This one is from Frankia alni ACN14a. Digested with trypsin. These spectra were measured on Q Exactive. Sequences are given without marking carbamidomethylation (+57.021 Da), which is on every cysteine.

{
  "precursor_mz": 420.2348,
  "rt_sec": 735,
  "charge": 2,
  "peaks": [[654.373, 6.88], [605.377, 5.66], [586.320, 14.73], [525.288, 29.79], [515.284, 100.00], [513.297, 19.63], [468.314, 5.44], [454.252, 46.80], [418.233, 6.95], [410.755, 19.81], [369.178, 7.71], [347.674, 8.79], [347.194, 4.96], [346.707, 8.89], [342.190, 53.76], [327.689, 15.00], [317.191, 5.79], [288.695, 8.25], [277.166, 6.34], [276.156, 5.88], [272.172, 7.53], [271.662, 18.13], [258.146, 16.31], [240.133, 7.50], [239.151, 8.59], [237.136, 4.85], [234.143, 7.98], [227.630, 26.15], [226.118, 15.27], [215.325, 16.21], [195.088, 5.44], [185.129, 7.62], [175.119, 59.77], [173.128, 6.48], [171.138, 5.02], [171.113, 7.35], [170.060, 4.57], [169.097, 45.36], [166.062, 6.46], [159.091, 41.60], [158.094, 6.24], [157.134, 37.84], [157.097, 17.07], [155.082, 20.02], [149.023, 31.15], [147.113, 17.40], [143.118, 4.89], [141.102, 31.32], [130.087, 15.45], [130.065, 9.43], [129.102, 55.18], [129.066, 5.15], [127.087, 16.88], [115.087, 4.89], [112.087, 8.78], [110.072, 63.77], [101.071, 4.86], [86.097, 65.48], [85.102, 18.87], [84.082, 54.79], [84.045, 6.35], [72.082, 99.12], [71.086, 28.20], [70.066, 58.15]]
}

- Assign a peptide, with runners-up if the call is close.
  VGPAPAAEK, 99%

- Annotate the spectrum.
  70.066 = Imm-P, 72.082 = Imm-V, 84.045 = Imm-E-H2O, 84.082 = Imm-K-NH3, 129.102 = a2, 130.087 = y1-NH3, 147.113 = y1, 157.097 = b2, 226.118 = internal GPA, 240.133 = internal APA, 258.146 = y5++, 276.156 = y2, 342.190 = y7++, 347.194 = y3, 369.178 = internal PAAE, 418.233 = y4, 515.284 = y5, 586.320 = y6

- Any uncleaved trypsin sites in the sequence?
  Missed sites: 0.

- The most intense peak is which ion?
  m/z 515.284 represents y5, namely the last 5 residues (PAAEK), charge 1+.

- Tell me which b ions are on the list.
  b2.